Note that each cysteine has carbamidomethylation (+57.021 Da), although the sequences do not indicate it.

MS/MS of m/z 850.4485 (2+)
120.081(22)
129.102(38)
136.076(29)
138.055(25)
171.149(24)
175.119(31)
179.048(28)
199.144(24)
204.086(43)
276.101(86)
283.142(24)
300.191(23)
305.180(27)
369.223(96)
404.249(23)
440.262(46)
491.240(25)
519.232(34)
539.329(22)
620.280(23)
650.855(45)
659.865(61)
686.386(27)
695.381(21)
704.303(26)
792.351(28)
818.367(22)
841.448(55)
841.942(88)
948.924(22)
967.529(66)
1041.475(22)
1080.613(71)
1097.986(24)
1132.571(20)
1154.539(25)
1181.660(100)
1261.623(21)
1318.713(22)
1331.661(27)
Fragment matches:
ion	m/z
y1 +R	175.119
y3 +PP	369.223
y4 +A	440.262
y5 +V	539.329
y9	967.529
y10 +L	1080.613
y11 +T	1181.660
y12 +H	1318.713
y12++	659.865
y13++ +A	695.381
b4	519.232
b5 +T	620.280
b12	1331.661
y12-H2O++	650.855
y13-H2O++	686.386
a2	283.142
a4	491.240
prec-H2O++	841.448
prec-NH3++	841.942
int. VV-CO	171.149
int. VV	199.144
int. TVV	300.191
F immonium	120.081
Y immonium	136.076
Proposed peptides:
- YFAHTLNNTVVAPPR - firm
Mods: none
Theoretical neutral mass: 1698.8842 Da
Bond coverage: 9 of 14
Order not fixed by the main ion series: Y1-F2, N7-V10

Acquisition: Digestion protease: trypsin.